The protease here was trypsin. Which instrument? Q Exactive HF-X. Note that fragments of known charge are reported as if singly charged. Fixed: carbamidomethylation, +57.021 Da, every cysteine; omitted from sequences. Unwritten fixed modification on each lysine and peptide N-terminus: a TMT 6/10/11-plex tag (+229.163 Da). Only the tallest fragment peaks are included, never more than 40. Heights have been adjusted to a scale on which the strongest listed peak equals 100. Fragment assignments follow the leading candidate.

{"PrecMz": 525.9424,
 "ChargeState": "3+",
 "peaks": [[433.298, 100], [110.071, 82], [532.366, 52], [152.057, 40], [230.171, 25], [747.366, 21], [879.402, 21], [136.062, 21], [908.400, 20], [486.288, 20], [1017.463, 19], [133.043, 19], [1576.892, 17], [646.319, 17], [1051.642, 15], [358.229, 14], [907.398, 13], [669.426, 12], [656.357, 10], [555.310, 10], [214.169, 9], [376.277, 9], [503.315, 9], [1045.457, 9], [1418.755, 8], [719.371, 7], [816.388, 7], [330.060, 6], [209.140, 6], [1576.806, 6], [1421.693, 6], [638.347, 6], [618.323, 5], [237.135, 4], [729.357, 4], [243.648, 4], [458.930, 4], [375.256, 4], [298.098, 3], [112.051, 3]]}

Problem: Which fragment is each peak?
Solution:
  376.277 y1
  433.298 y2
  532.366 y3
  669.426 y4
  358.229 b1
  486.288 b2
  646.319 b3
  747.366 b4
  907.398 b5
  729.357 b4-H2O
  618.323 a3
  719.371 a4
  879.402 a5
  209.140 internal HV-CO
  237.135 internal HV
  298.098 internal CH
  110.071 imm(H)
  133.043 imm(C(cam))
  230.171 tag ion

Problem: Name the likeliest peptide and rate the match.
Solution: QQCTCHVGK [near certain]

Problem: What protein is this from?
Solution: IgGFc-binding protein (FCGBP, Q9Y6R7), residues 2808 to 2816.

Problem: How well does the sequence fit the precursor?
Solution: The m/z should be 525.9427 in theory, so the error is -0.6 ppm.

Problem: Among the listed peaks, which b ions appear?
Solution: b1, b2, b3, b4 and b5.